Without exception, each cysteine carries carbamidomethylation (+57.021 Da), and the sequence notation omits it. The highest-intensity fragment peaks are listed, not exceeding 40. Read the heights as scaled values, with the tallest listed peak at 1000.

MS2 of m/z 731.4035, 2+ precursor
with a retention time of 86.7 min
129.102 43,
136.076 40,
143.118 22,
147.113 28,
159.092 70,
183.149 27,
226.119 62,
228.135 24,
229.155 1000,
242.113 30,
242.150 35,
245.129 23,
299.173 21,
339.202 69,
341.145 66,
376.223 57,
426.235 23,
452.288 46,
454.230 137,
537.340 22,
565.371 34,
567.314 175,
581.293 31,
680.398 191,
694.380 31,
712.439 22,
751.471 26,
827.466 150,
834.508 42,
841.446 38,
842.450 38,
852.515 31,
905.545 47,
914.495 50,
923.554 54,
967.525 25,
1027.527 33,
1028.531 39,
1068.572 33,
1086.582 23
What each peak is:
y2 229.155
y3 376.223
b3 341.145
b4 454.230
b5 567.314
b6 680.398
b7 827.466
b8 914.495
b10 1086.582
b9-H2O 967.525
b10-H2O 1068.572
a4 426.235
int. PQ 226.119
int. QI 242.150
int. FP 245.129
int. PQI 339.202
int. PQIL 452.288
int. PQILL 565.371
int. PQILLF 712.439
Proposed peptide: DPQILLFSATFPL (confidence 99%)
Chemical formula: C71H108N14O19; Theoretical neutral mass: 1460.7915 Da; Error: +0.6 ppm; Bonds covered: 8 of 12; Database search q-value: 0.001; Source protein: ATP-dependent RNA helicase me31b (me31B, P23128); Neutral mass: 1460.792 Da; Termini: one end was not made by the enzyme

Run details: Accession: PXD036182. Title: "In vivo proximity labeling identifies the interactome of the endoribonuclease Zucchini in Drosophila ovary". The biological material was derived from Drosophila melanogaster. Sample details: material: ovary; genotype: transgenic Zucchini-TurboID; treatment: bait: Zucchini-TurboID; extract: streptavidin-enriched biotinylated peptides. Digestion was done with trypsin. The spectra come from Orbitrap Eclipse, and fragmentation was by HCD.